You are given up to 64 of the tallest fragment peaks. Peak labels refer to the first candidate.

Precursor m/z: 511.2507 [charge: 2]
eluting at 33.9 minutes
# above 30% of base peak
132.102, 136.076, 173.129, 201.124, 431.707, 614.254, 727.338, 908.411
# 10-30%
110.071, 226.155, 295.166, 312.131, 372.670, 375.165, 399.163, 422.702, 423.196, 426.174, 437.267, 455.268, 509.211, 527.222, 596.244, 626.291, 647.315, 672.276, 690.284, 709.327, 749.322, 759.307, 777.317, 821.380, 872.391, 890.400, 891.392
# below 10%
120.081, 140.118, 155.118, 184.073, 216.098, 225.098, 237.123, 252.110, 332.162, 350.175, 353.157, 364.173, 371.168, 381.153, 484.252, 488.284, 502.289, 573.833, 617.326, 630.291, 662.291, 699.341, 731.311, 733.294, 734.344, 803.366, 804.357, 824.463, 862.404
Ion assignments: 132.102: y1; 295.166: y2; 647.315: y5; 734.344: y6; 821.380: y7; 908.411: y8; 201.124: b2; 626.291: b6; 727.338: b7; 364.173: b7^2; 890.400: b8; 630.291: y5-17; 803.366: y7-18; 804.357: y7-17; 891.392: y8-17; 709.327: b7-18; 872.391: b8-18; 173.129: a2; 699.341: a7; 862.404: a8; 216.098: internal-NT; 225.098: internal-SH; 252.110: internal-HN; 312.131: internal-SSH; 353.157: internal-HNT; 399.163: internal-SSSH; 426.174: internal-SSHN; 110.071: Imm-H; 136.076: Imm-Y
Best match: ISSSHNTYL, 99%
Modified residues: none
Explained intensity: 58%
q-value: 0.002
Measured neutral mass: 1020.487 Da
Residues whose order the peaks leave open: H5-N6

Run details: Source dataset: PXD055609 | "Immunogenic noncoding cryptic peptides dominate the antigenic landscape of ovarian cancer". Sample from Homo sapiens. Experimental condition: clinical group: metastatic ovarian cancer; extract: HLA class I immunopeptidome. Keep in mind that nobody digested this sample with a protease before measuring it. Precursors were fragmented using HCD; instrument: Orbitrap Eclipse.